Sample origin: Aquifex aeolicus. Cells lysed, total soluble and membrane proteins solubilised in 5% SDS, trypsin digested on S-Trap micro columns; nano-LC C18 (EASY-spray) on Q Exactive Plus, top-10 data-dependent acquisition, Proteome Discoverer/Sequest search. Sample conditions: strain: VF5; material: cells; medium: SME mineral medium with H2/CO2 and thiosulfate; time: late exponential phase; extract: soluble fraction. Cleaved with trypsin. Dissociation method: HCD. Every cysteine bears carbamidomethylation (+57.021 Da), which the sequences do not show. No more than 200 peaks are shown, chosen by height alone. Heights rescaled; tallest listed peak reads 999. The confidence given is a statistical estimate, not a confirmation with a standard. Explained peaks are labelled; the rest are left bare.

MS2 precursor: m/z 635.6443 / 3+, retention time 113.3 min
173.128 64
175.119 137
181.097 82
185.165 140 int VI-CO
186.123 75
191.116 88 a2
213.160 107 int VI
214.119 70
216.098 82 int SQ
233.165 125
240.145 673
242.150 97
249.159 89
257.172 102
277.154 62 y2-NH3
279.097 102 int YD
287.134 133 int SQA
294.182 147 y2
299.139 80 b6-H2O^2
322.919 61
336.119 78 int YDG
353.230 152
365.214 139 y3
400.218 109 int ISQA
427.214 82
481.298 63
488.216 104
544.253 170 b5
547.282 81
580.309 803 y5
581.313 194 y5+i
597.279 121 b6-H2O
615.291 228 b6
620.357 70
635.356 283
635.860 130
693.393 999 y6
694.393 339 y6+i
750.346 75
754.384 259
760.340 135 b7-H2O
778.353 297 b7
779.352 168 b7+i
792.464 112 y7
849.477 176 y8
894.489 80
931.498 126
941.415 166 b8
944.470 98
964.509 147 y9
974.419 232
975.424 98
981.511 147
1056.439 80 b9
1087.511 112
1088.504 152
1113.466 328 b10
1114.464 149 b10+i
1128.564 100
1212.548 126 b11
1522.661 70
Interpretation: AFSHTAYYDGVISQAFK (confident, 99%)
Modifications: none
Molecular formula: C89H125N21O26
Matched intensity: 59%
Bonds covered: 10 of 16
Protein: Bifunctional purine biosynthesis protein PurH (purH, O67775)
Residues: 171-187
Order not fixed by the main ion series: A1-T5, S13-Q14, F16-K17